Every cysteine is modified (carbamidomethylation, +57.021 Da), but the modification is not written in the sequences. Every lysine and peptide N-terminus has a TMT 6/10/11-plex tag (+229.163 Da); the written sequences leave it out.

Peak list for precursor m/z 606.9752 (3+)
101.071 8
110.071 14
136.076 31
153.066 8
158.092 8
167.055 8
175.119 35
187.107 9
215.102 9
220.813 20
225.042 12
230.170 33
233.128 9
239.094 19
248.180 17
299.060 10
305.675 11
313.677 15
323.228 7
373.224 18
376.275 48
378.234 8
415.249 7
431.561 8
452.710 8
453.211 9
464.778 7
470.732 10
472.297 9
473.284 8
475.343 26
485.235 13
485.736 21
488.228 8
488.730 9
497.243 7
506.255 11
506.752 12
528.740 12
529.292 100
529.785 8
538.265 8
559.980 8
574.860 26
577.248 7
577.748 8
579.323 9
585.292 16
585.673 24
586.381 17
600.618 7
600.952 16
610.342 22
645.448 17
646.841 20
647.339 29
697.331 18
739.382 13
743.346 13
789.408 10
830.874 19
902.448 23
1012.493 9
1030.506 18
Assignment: AGGNPYQYEHANIR
Est. probability: 0.99
Could also be: n/a
Explained intensity: 36%
Stretches of unproven order: A1-G3, P5-Y6, A11-I13
Labelled peaks:
175.119  y1 +R
473.284  y4 +ANI
610.342  y5 +H
305.675  y5(2+)
739.382  y6 +E
902.448  y7 +Y
1030.506  y8 +Q
415.249  b3 +AGG
529.292  b4 +N
789.408  b6 +PY
158.092  y1-NH3
1012.493  y8-H2O
506.752  y8-H2O(2+)
101.071  immonium Q
110.071  immonium H
136.076  immonium Y
230.170  cleaved tag

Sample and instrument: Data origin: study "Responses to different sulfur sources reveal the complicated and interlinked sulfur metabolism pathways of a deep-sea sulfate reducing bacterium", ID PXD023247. The biological material was derived from Oceanidesulfovibrio marinus. Conditions of this sample: run type: fraction series; strain: CS1; material: cells. Protease for the digest: trypsin. Instrument = Q Exactive Plus; fragmentation = HCD.